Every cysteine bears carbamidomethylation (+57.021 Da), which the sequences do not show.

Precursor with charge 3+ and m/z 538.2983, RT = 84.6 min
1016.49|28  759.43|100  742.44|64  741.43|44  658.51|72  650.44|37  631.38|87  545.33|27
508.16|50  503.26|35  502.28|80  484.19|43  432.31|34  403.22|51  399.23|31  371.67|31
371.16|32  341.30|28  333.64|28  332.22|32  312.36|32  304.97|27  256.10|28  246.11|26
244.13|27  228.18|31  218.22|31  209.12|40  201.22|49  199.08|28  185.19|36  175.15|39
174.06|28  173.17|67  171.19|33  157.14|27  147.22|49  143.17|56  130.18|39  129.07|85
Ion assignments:
129.07	y(1)-H2O
147.22	y(1)
228.18	a(3)
256.10	b(3)
332.22	y(3)
333.64	y(10)-H2O 3+ or b(7)-H2O 2+
341.30	a(4)
371.16	b(8) 2+
403.22	y(4)
484.19	b(5)
631.38	y(6)
741.43	b(8)
759.43	y(7)
1016.49	y(10)
Proposed peptides:
- PGTLDLSGIQDLAGKK | 0.99
Calculated monoisotopic mass: 1611.8832 Da | Error: -6.3 ppm | Matched intensity: 39% | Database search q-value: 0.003 | Organism: Prymnesium parvum | Order taken from the database: P1-T3, L4-D5, S7-G8, D11-L12, G14-K15

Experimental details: The biological material was derived from Prymnesium parvum. Conditions of this sample: strain: 12B1; material: lyophilized cell pellet; extract: tryptic peptides (urea/SDS lysate). The digest was prepared with trypsin. Instrument: Orbitrap Fusion; fragmentation: HCD. Fragment masses are of low resolution, good to about 0.5 m/z.